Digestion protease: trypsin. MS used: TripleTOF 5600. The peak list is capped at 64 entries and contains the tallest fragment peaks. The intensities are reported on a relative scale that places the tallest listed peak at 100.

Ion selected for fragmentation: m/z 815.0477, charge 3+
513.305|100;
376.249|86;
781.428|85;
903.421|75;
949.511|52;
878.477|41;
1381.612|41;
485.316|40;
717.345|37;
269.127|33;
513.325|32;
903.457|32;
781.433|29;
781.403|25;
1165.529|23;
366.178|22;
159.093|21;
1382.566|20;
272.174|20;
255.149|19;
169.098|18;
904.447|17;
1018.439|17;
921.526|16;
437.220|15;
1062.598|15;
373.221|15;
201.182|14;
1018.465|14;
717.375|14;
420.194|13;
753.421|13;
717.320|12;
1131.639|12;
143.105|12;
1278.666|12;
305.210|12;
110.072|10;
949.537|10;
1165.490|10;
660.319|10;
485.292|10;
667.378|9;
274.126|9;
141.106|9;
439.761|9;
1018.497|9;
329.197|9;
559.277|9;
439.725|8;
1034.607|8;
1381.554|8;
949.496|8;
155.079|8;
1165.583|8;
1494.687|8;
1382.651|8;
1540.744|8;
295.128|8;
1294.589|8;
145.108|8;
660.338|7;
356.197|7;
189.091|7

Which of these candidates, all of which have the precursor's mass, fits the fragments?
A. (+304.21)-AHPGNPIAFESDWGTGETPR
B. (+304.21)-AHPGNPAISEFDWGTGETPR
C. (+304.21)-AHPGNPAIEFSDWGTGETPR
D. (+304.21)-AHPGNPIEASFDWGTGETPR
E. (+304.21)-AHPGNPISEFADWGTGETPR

Option: B; peptide: (+304.21)-AHPGNPAISEFDWGTGETPR.

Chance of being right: 99%
Matched peaks:
110.072  Imm-H
155.079  internal PG
159.093  Imm-W
169.098  internal PA
255.149  y(2)-NH3
269.127  internal PGN
272.174  y(2)
305.210  tag ion
356.197  y(3)-NH3
366.178  internal PGNP
373.221  y(3)
376.249  b(1)
437.220  internal PGNPA
485.316  a(2)
513.305  b(2)
559.277  y(5)
660.338  y(6)
667.378  b(4)
717.345  y(7)
753.421  a(5)
781.428  b(5)
878.477  b(6)
903.421  y(8)
921.526  a(7)
949.511  b(7)
1018.465  y(9)
1034.607  a(8)
1062.598  b(8)
1131.639  b(9)-H2O
1165.529  y(10)
1278.666  b(10)
1294.589  y(11)
1381.612  y(12)
1494.687  y(13)
1540.744  b(12)